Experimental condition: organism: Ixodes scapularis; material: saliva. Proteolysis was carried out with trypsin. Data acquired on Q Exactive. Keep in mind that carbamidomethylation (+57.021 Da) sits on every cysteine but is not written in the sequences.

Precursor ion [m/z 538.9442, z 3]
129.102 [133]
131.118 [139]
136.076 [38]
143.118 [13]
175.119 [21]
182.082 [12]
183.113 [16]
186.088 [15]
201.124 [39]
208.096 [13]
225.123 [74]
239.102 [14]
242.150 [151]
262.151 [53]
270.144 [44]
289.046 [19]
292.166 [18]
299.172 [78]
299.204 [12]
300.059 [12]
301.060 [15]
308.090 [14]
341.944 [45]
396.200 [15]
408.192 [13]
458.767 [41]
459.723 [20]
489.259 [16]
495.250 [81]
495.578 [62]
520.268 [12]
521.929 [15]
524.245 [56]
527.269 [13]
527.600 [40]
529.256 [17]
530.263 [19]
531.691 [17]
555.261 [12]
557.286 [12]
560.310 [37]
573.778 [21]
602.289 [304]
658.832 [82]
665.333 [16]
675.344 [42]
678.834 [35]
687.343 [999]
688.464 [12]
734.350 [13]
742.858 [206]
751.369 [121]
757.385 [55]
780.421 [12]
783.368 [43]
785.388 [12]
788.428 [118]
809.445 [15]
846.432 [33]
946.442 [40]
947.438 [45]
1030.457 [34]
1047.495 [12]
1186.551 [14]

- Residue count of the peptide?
  It contains 14 residues.

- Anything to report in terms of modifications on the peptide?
  No reportable modification.

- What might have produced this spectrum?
  LQGIGVENTEENRR
How sure: near certain

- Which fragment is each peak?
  {"687.343": "y(12)²⁺", "602.289": "y(10)²⁺", "742.858": "y(13)-NH3²⁺", "242.150": "b(2)", "751.369": "y(13)²⁺", "658.832": "y(11)²⁺", "299.172": "b(3)", "225.123": "b(2)-NH3", "524.245": "y(8)²⁺", "678.834": "y(12)-NH3²⁺", "1030.457": "y(8)-NH3", "175.119": "y(1)", "573.778": "y(9)²⁺", "459.723": "y(7)²⁺", "186.088": "int. QG", "1186.551": "y(10)-NH3"}

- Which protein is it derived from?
  Fructose-bisphosphate aldolase (IscW_ISCW011371, B7Q5H9, Ixodes scapularis), residues 44 to 57.